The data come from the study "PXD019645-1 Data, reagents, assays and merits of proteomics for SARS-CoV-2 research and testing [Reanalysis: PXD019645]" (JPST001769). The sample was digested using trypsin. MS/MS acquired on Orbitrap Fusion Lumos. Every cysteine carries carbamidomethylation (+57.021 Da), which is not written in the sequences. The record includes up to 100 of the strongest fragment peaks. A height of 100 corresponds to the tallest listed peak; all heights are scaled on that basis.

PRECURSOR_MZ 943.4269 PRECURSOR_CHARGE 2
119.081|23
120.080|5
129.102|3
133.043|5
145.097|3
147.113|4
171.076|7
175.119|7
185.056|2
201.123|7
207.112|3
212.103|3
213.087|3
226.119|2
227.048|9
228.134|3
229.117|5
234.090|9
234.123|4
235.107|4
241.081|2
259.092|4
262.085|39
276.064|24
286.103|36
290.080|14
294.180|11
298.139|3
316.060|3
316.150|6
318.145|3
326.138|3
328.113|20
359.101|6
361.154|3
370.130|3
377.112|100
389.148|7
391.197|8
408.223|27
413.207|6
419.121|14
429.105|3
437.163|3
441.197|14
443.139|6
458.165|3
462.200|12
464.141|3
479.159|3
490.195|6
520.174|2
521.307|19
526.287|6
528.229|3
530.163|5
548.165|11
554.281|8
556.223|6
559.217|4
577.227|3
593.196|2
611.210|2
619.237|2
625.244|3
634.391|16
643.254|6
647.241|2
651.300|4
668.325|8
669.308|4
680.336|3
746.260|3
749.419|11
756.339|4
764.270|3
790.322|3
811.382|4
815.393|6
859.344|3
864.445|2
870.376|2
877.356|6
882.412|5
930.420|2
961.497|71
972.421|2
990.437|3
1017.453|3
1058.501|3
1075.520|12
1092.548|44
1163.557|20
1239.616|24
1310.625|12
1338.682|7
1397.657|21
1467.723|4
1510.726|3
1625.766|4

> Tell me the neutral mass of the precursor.
1884.839 Da [(m/z − 1.00728) × 2].

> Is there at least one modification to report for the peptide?
No modification to report.

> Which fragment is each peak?
imm(F) 120.080 | a1 133.043 | y1 175.119 | a2 262.085 | b2 290.080 | internal NYL 391.197 | b3 419.121 | a4 520.174 | b4 548.165 | y5 680.336 | y6 811.382 | y7 882.412 | y9-NH3 1075.520 | y9 1092.548 | y10 1239.616 | y11 1338.682 | y12 1467.723

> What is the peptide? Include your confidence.
CEEEVFPLAMNYLDR
Est. probability: 99%

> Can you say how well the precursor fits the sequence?
We calculate m/z 943.4266, so the error is +0.3 ppm.